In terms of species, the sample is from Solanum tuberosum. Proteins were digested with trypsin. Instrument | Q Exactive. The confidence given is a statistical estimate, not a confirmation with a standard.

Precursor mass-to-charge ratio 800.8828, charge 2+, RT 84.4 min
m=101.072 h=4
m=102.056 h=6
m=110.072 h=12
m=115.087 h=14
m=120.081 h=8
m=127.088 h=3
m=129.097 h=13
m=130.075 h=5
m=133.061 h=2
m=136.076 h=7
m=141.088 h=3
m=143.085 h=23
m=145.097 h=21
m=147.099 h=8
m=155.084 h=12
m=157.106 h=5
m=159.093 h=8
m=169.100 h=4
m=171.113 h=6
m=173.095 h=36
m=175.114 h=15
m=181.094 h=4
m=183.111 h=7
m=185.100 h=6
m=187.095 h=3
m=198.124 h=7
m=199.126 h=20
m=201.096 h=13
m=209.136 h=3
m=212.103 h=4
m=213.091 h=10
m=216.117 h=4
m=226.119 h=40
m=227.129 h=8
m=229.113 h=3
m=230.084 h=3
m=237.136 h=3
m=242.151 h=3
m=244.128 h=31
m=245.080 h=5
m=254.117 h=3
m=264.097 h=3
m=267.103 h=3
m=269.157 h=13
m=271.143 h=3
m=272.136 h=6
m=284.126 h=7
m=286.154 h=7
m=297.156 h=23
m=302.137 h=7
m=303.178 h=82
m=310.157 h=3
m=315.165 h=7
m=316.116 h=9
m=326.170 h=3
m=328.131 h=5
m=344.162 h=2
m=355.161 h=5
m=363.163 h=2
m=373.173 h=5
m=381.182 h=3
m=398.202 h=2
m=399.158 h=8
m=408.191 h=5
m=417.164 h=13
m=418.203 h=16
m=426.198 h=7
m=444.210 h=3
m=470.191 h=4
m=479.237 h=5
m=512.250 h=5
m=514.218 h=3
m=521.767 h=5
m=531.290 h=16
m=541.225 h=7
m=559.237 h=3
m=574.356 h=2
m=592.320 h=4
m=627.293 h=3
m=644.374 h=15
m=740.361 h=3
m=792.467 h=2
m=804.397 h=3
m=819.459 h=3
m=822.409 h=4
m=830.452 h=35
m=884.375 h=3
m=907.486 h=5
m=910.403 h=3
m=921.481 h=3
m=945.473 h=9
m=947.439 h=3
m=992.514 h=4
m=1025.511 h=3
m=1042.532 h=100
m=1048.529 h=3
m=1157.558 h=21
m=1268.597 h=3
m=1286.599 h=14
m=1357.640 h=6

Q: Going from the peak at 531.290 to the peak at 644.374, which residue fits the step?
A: A residue mass of 113.084, that of leucine or isoleucine (L/I), matches the observed gap of 113.084.

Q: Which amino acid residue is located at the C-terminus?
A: Residue: arginine (R).

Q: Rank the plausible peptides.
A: AATAEDPDWLLDQR [confident, 99%]

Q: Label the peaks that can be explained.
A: 101.072 (Imm-Q) | 102.056 (Imm-E) | 115.087 (a2) | 159.093 (Imm-W) | 226.119 (b3-H2O) | 244.128 (b3) | 284.126 (int. TAE-H2O) | 286.154 (y2-NH3) | 297.156 (b4-H2O) | 302.137 (int. TAE) | 303.178 (y2) | 315.165 (b4) | 316.116 (int. AED) | 373.173 (int. ATAE) | 417.164 (int. TAED) | 418.203 (y3) | 426.198 (b5-H2O) | 444.210 (b5) | 512.250 (int. PDWL) | 521.767 (y8 2+) | 531.290 (y4) | 541.225 (b6-H2O) | 559.237 (b6) | 644.374 (y5) | 740.361 (int. PDWLLD) | 830.452 (y6) | 945.473 (y7) | 1025.511 (y8-NH3) | 1042.532 (y8) | 1157.558 (y9) | 1268.597 (y10-H2O) | 1286.599 (y10) | 1357.640 (y11)

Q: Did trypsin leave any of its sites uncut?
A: There are none.